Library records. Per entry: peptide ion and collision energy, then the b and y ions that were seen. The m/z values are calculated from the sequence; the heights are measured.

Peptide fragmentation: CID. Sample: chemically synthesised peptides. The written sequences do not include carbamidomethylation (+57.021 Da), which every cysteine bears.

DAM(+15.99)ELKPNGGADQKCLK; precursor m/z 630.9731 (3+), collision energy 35
mz 187.071 intensity 2 = b2
mz 260.197 intensity 3 = y2
mz 334.107 intensity 12 = b3
mz 338.694 intensity 17 = y5++
mz 352.668 intensity 1 = b6++
mz 396.208 intensity 7 = y6++
mz 401.194 intensity 1 = b7++
mz 420.228 intensity 11 = y3
mz 431.726 intensity 4 = y7++
mz 458.216 intensity 1 = b8++
mz 460.237 intensity 6 = y8++
mz 463.149 intensity 14 = b4
mz 488.748 intensity 6 = y9++
mz 515.237 intensity 4 = b10++
mz 545.769 intensity 2 = y10++
mz 548.323 intensity 27 = y4
mz 576.233 intensity 23 = b5
mz 594.296 intensity 100 = y11++
mz 608.269 intensity 8 = b12++
mz 658.343 intensity 71 = y12++
mz 672.298 intensity 1 = b13++
mz 676.381 intensity 13 = y5
mz 704.328 intensity 2 = b6
mz 714.885 intensity 68 = y13++
mz 736.346 intensity 1 = b14++
mz 779.406 intensity 82 = y14++
mz 791.408 intensity 16 = y6
mz 801.381 intensity 1 = b7
mz 816.361 intensity 9 = b15++
mz 852.924 intensity 58 = y15++
mz 862.445 intensity 6 = y7
mz 872.903 intensity 9 = b16++
mz 915.424 intensity 2 = b8
mz 919.467 intensity 3 = y8
mz 972.445 intensity 2 = b9
mz 976.488 intensity 3 = y9
mz 1029.467 intensity 3 = b10
mz 1090.531 intensity 2 = y10
mz 1100.504 intensity 2 = b11
mz 1187.584 intensity 7 = y11
mz 1215.531 intensity 10 = b12
mz 1343.590 intensity 1 = b13
mz 1471.685 intensity 1 = b14

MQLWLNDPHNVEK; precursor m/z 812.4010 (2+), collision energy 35
mz 260.106 intensity 6 = b2
mz 276.155 intensity 6 = y2
mz 362.193 intensity 1 = y6++
mz 373.190 intensity 12 = b3
mz 375.224 intensity 5 = y3
mz 476.728 intensity 9 = y8++
mz 489.267 intensity 11 = y4
mz 533.270 intensity 5 = y9++
mz 559.270 intensity 14 = b4
mz 568.271 intensity 25 = b9++
mz 625.293 intensity 6 = b10++
mz 626.309 intensity 34 = y10++
mz 626.326 intensity 34 = y5
mz 672.354 intensity 10 = b5
mz 674.827 intensity 9 = b11++
mz 682.852 intensity 23 = y11++
mz 723.378 intensity 66 = y6
mz 739.348 intensity 10 = b12++
mz 786.397 intensity 29 = b6
mz 838.405 intensity 10 = y7
mz 901.424 intensity 14 = b7
mz 952.448 intensity 28 = y8
mz 1065.532 intensity 100 = y9
mz 1135.535 intensity 4 = b9
mz 1249.578 intensity 3 = b10
mz 1251.612 intensity 17 = y10
mz 1348.647 intensity 11 = b11
mz 1364.696 intensity 12 = y11
mz 1477.689 intensity 11 = b12

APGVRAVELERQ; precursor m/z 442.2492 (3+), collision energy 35
mz 147.076 intensity 1 = y1
mz 169.097 intensity 6 = b2
mz 216.614 intensity 1 = y3++
mz 226.119 intensity 1 = b3
mz 241.148 intensity 1 = b5++
mz 273.156 intensity 3 = y4++
mz 276.666 intensity 2 = b6++
mz 303.178 intensity 3 = y2
mz 325.187 intensity 1 = b4
mz 326.200 intensity 7 = b7++
mz 337.677 intensity 1 = y5++
mz 387.211 intensity 1 = y6++
mz 390.722 intensity 10 = b8++
mz 422.730 intensity 1 = y7++
mz 432.220 intensity 6 = y3
mz 447.264 intensity 1 = b9++
mz 481.288 intensity 1 = b5
mz 500.780 intensity 5 = y8++
mz 511.785 intensity 2 = b10++
mz 545.304 intensity 9 = y4
mz 550.315 intensity 4 = y9++
mz 552.325 intensity 1 = b6
mz 578.825 intensity 100 = y10++
mz 589.836 intensity 4 = b11++
mz 627.352 intensity 19 = y11++
mz 651.394 intensity 2 = b7
mz 674.347 intensity 7 = y5
mz 773.415 intensity 1 = y6
mz 780.436 intensity 2 = b8
mz 844.452 intensity 1 = y7
mz 893.520 intensity 1 = b9
mz 1022.563 intensity 1 = b10

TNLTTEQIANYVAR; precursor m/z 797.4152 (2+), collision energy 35
mz 216.098 intensity 1 = b2
mz 246.156 intensity 10 = y2
mz 329.182 intensity 7 = b3
mz 345.224 intensity 19 = y3
mz 430.230 intensity 7 = b4
mz 467.759 intensity 1 = y8++
mz 508.288 intensity 35 = y4
mz 531.277 intensity 4 = b5
mz 532.280 intensity 1 = y9++
mz 582.804 intensity 1 = y10++
mz 622.331 intensity 56 = y5
mz 633.328 intensity 2 = y11++
mz 660.320 intensity 10 = b6
mz 689.870 intensity 10 = y12++
mz 693.368 intensity 100 = y6
mz 746.891 intensity 2 = y13++
mz 788.378 intensity 35 = b7
mz 806.452 intensity 36 = y7
mz 901.463 intensity 37 = b8
mz 934.510 intensity 44 = y8
mz 972.500 intensity 22 = b9
mz 1063.553 intensity 30 = y9
mz 1086.543 intensity 15 = b10
mz 1164.601 intensity 34 = y10
mz 1249.606 intensity 18 = b11
mz 1265.648 intensity 31 = y11
mz 1348.674 intensity 21 = b12
mz 1378.733 intensity 6 = y12
mz 1419.711 intensity 9 = b13
mz 1492.775 intensity 1 = y13

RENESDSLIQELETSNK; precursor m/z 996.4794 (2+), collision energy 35
mz 286.151 intensity 1 = b2
mz 348.188 intensity 6 = y3
mz 400.194 intensity 2 = b3
mz 449.235 intensity 22 = y4
mz 466.209 intensity 2 = b8++
mz 522.751 intensity 2 = b9++
mz 529.237 intensity 12 = b4
mz 531.277 intensity 1 = y9++
mz 578.278 intensity 14 = y5
mz 586.781 intensity 2 = b10++
mz 616.269 intensity 5 = b5
mz 651.302 intensity 9 = b11++
mz 691.362 intensity 21 = y6
mz 731.295 intensity 100 = b6
mz 732.365 intensity 32 = y13++
mz 772.365 intensity 2 = b13++
mz 818.328 intensity 10 = b7
mz 820.405 intensity 19 = y7
mz 822.889 intensity 2 = b14++
mz 866.405 intensity 2 = b15++
mz 918.429 intensity 1 = y16++
mz 923.427 intensity 4 = b16++
mz 931.412 intensity 49 = b8
mz 948.463 intensity 24 = y8
mz 1044.496 intensity 68 = b9
mz 1061.547 intensity 14 = y9
mz 1172.554 intensity 39 = b10
mz 1174.631 intensity 9 = y10
mz 1261.663 intensity 62 = y11
mz 1301.597 intensity 46 = b11
mz 1376.690 intensity 3 = y12
mz 1414.681 intensity 31 = b12
mz 1463.722 intensity 8 = y13
mz 1543.724 intensity 41 = b13
mz 1592.765 intensity 1 = y14
mz 1644.771 intensity 10 = b14
mz 1706.808 intensity 2 = y15
mz 1731.803 intensity 6 = b15
mz 1835.850 intensity 1 = y16
mz 1845.846 intensity 4 = b16

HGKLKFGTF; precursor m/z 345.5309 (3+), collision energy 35
mz 162.095 intensity 1 = b3++
mz 166.086 intensity 36 = y1
mz 195.088 intensity 2 = b2
mz 218.637 intensity 1 = b4++
mz 267.134 intensity 2 = y2
mz 282.684 intensity 4 = b5++
mz 300.163 intensity 1 = y5++
mz 323.183 intensity 3 = b3
mz 324.155 intensity 19 = y3
mz 356.219 intensity 3 = b6++
mz 356.705 intensity 3 = y6++
mz 384.729 intensity 5 = b7++
mz 420.753 intensity 1 = y7++
mz 435.253 intensity 100 = b8++
mz 449.263 intensity 1 = y8++
mz 471.224 intensity 1 = y4
mz 564.362 intensity 1 = b5
mz 599.319 intensity 1 = y5
mz 711.430 intensity 1 = b6
mz 712.403 intensity 1 = y6
mz 768.452 intensity 1 = b7

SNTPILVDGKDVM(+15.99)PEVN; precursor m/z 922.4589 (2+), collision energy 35
mz 303.130 intensity 1 = b3
mz 361.172 intensity 1 = y3
mz 400.183 intensity 1 = b4
mz 458.225 intensity 39 = y4
mz 474.229 intensity 1 = y8++
mz 513.267 intensity 3 = b5
mz 513.285 intensity 3 = b10++
mz 560.253 intensity 1 = y10++
mz 605.260 intensity 9 = y5
mz 620.333 intensity 1 = b12++
mz 626.351 intensity 4 = b6
mz 666.329 intensity 1 = y12++
mz 693.850 intensity 3 = b13++
mz 704.328 intensity 1 = y6
mz 725.419 intensity 12 = b7
mz 742.377 intensity 2 = b14++
mz 771.398 intensity 25 = y14++
mz 806.898 intensity 21 = b15++
mz 819.355 intensity 2 = y7
mz 821.921 intensity 7 = y15++
mz 840.446 intensity 10 = b8
mz 856.432 intensity 52 = b16++
mz 897.468 intensity 1 = b9
mz 947.450 intensity 3 = y8
mz 1004.472 intensity 19 = y9
mz 1025.563 intensity 4 = b10
mz 1119.499 intensity 40 = y10
mz 1140.589 intensity 4 = b11
mz 1218.567 intensity 15 = y11
mz 1239.658 intensity 23 = b12
mz 1331.651 intensity 11 = y12
mz 1386.693 intensity 100 = b13
mz 1444.735 intensity 1 = y13
mz 1483.746 intensity 1 = b14
mz 1541.788 intensity 4 = y14
mz 1612.789 intensity 1 = b15

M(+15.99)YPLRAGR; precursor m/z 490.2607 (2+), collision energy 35
mz 175.119 intensity 22 = y1
mz 230.143 intensity 3 = y4++
mz 232.140 intensity 5 = y2
mz 286.685 intensity 3 = y5++
mz 303.178 intensity 21 = y3
mz 311.106 intensity 14 = b2
mz 335.211 intensity 100 = y6++
mz 403.205 intensity 7 = b7++
mz 408.159 intensity 13 = b3
mz 416.743 intensity 15 = y7++
mz 521.243 intensity 2 = b4
mz 572.363 intensity 6 = y5
mz 669.415 intensity 46 = y6
mz 677.344 intensity 10 = b5
mz 748.381 intensity 2 = b6
mz 805.403 intensity 26 = b7
mz 832.479 intensity 12 = y7

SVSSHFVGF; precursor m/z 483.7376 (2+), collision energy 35
mz 166.086 intensity 25 = y1
mz 187.108 intensity 25 = b2
mz 223.108 intensity 58 = y2
mz 249.619 intensity 1 = b5++
mz 274.140 intensity 3 = b3
mz 322.176 intensity 4 = y3
mz 323.153 intensity 1 = b6++
mz 361.172 intensity 1 = b4
mz 372.687 intensity 1 = b7++
mz 390.687 intensity 14 = y7++
mz 401.198 intensity 8 = b8++
mz 440.222 intensity 2 = y8++
mz 469.245 intensity 3 = y4
mz 498.231 intensity 2 = b5
mz 606.303 intensity 2 = y5
mz 645.299 intensity 7 = b6
mz 693.336 intensity 4 = y6
mz 744.367 intensity 94 = b7
mz 780.367 intensity 100 = y7
mz 801.389 intensity 38 = b8
mz 879.436 intensity 1 = y8

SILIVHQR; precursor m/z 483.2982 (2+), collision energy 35
mz 175.119 intensity 3 = y1
mz 201.123 intensity 29 = b2
mz 270.156 intensity 5 = y4++
mz 303.178 intensity 22 = y2
mz 314.207 intensity 49 = b3
mz 326.698 intensity 14 = y5++
mz 332.213 intensity 1 = b6++
mz 383.240 intensity 100 = y6++
mz 396.242 intensity 2 = b7++
mz 427.292 intensity 21 = b4
mz 440.236 intensity 57 = y3
mz 526.360 intensity 9 = b5
mz 539.305 intensity 82 = y4
mz 652.389 intensity 59 = y5
mz 663.419 intensity 16 = b6
mz 765.473 intensity 46 = y6
mz 791.477 intensity 6 = b7
mz 878.557 intensity 1 = y7

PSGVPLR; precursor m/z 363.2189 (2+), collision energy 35
mz 175.119 intensity 7 = y1
mz 185.092 intensity 31 = b2
mz 242.114 intensity 6 = b3
mz 271.176 intensity 1 = y5++
mz 288.203 intensity 1 = y2
mz 314.692 intensity 1 = y6++
mz 341.182 intensity 49 = b4
mz 385.256 intensity 100 = y3
mz 438.235 intensity 1 = b5
mz 484.324 intensity 6 = y4
mz 541.346 intensity 96 = y5
mz 551.319 intensity 3 = b6
mz 628.378 intensity 69 = y6

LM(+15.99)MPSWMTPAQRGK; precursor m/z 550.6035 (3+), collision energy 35
mz 204.134 intensity 1 = y2
mz 261.127 intensity 11 = b2
mz 280.169 intensity 1 = y5++
mz 328.696 intensity 6 = y6++
mz 360.235 intensity 1 = y3
mz 379.219 intensity 3 = y7++
mz 392.167 intensity 6 = b3
mz 444.740 intensity 1 = y8++
mz 488.294 intensity 2 = y4
mz 489.220 intensity 1 = b4
mz 537.779 intensity 1 = y9++
mz 559.331 intensity 1 = y5
mz 576.252 intensity 1 = b5
mz 581.295 intensity 2 = y10++
mz 629.822 intensity 49 = y11++
mz 656.384 intensity 14 = y6
mz 695.342 intensity 100 = y12++
mz 752.349 intensity 1 = b13++
mz 757.432 intensity 3 = y7
mz 762.331 intensity 4 = b6
mz 768.860 intensity 13 = y13++
mz 888.472 intensity 1 = y8
mz 893.372 intensity 2 = b7
mz 994.419 intensity 1 = b8
mz 1074.551 intensity 1 = y9
mz 1161.583 intensity 1 = y10
mz 1162.509 intensity 1 = b10
mz 1258.636 intensity 1 = y11

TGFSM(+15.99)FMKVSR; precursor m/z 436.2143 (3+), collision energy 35
mz 159.076 intensity 7 = b2
mz 175.119 intensity 1 = y1
mz 181.113 intensity 1 = y3++
mz 245.161 intensity 1 = y4++
mz 262.151 intensity 2 = y2
mz 306.145 intensity 5 = b3
mz 310.681 intensity 1 = y5++
mz 361.219 intensity 2 = y3
mz 393.177 intensity 1 = b4
mz 457.733 intensity 7 = y7++
mz 489.314 intensity 1 = y4
mz 501.249 intensity 37 = y8++
mz 523.246 intensity 2 = b9++
mz 540.212 intensity 14 = b5
mz 566.762 intensity 1 = b10++
mz 574.783 intensity 100 = y9++
mz 603.294 intensity 33 = y10++
mz 620.355 intensity 1 = y5
mz 687.281 intensity 1 = b6
mz 767.423 intensity 1 = y6
mz 818.321 intensity 1 = b7
mz 914.459 intensity 1 = y7
mz 946.416 intensity 1 = b8
mz 1001.491 intensity 1 = y8
mz 1045.484 intensity 1 = b9